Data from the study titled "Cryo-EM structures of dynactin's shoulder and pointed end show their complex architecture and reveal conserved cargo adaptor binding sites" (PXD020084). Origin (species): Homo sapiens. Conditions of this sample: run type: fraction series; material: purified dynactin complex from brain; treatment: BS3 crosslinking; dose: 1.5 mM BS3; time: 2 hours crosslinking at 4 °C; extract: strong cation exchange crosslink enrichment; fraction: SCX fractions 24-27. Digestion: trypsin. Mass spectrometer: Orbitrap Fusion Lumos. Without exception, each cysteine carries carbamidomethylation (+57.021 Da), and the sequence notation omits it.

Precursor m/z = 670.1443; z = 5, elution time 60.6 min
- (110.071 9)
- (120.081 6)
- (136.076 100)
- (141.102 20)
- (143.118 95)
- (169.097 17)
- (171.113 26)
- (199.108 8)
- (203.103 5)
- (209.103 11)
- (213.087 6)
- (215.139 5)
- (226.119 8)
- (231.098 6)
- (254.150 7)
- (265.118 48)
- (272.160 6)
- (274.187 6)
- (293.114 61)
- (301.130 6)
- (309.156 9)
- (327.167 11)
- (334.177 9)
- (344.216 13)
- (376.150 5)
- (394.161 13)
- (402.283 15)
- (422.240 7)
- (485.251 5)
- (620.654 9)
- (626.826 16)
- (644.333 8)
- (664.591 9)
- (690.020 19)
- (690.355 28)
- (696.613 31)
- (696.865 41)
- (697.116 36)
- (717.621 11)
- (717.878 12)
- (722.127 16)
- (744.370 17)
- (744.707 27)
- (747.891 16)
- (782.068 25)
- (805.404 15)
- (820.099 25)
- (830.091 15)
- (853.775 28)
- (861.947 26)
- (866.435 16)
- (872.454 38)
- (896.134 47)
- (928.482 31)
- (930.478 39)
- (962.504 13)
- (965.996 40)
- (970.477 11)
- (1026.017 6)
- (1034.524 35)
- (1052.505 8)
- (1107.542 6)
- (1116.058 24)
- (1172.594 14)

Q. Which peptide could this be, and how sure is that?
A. GIYETPAGTILYHAHLDIEAFTMDREVRK, 99%

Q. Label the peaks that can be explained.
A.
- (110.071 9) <imm H>
- (120.081 6) <imm F>
- (136.076 100) <imm Y>
- (141.102 20) <PA-CO internal>
- (143.118 95) <a2>
- (169.097 17) <PA internal>
- (171.113 26) <b2>
- (199.108 8) <TP internal>
- (203.103 5) <ET-CO internal>
- (209.103 11) <HA internal>
- (213.087 6) <ET-H2O internal>
- (215.139 5) <TI internal>
- (226.119 8) <PAG internal>
- (231.098 6) <ET internal>
- (254.150 7) <GTI-H2O internal>
- (265.118 48) <YE-CO internal>
- (272.160 6) <GTI internal>
- (274.187 6) <unknown>
- (293.114 61) <YE internal>
- (301.130 6) <YH internal>
- (309.156 9) <unknown>
- (327.167 11) <TPAG internal>
- (334.177 9) <b3>
- (344.216 13) <y5^2>
- (376.150 5) <YET-H2O internal>
- (394.161 13) <YET internal>
- (402.283 15) <y3>
- (422.240 7) <unknown>
- (485.251 5) <LYHA internal>
- (620.654 9) <y15^3>
- (626.826 16) <y10^2>
- (644.333 8) <y16^3>
- (664.591 9) <unknown>
- (690.020 19) <y17^3>
- (690.355 28) <y17^3 iso1>
- (696.613 31) <unknown>
- (696.865 41) <unknown>
- (697.116 36) <unknown>
- (717.621 11) <unknown>
- (717.878 12) <unknown>
- (722.127 16) <unknown>
- (744.370 17) <unknown>
- (744.707 27) <unknown>
- (747.891 16) <y12^2>
- (782.068 25) <y19^3>
- (805.404 15) <y13^2>
- (820.099 25) <unknown>
- (830.091 15) <unknown>
- (853.775 28) <unknown>
- (861.947 26) <y14^2>
- (866.435 16) <unknown>
- (872.454 38) <y22^3>
- (896.134 47) <y23^3>
- (928.482 31) <y24^3>
- (930.478 39) <y15^2>
- (962.504 13) <unknown>
- (965.996 40) <y16^2>
- (970.477 11) <unknown>
- (1026.017 6) <y17-NH3^2>
- (1034.524 35) <unknown>
- (1052.505 8) <unknown>
- (1107.542 6) <y18-NH3^2>
- (1116.058 24) <y18^2>
- (1172.594 14) <y19^2>

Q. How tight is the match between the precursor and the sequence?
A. Compared with the calculated m/z (670.1436), the error amounts to +1.1 ppm.

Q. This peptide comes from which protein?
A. Argininosuccinate synthase (ASS1, P00966), residues 280 to 308.

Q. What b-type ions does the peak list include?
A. b2 and b3.